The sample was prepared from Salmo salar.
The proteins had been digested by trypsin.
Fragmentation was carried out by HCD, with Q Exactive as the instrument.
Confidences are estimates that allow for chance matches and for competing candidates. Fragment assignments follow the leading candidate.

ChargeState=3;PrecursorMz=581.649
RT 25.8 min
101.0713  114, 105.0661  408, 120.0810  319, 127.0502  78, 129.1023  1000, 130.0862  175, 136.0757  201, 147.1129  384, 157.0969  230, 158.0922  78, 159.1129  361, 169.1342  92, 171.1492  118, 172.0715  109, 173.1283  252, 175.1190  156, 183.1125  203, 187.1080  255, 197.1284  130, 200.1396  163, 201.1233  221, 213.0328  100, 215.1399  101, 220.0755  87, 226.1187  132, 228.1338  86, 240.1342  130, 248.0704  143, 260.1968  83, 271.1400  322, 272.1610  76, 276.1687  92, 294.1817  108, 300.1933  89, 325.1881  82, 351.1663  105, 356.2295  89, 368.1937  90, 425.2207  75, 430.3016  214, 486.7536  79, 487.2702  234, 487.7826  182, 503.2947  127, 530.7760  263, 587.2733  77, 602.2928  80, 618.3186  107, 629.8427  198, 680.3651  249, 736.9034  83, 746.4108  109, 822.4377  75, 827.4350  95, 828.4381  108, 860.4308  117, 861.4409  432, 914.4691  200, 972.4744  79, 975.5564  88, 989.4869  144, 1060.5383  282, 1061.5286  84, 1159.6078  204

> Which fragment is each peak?
y1 175.1190; y2 276.1687; y4 503.2947; y5 618.3186; y6 746.4108; y7 861.4409; y9 1060.5383; y9++ 530.7760; y10 1159.6078; y11++ 629.8427; y12++ 680.3651; y13++ 736.9034; y15++ 822.4377; b2 157.0969; b3 271.1400; y1-NH3 158.0922; y8-NH3 972.4744; a2 129.1023; int(TVV) 300.1933; imm. Q 101.0713

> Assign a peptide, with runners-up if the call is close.
VGNLTVVAQDKDNLTR, probability 0.99

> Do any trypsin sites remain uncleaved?
No cut occurred after K11, so the count is 1.

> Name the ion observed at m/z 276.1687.
For m/z 276.1687, the assignment is y2: the last 2 residues (TR), charge 1+.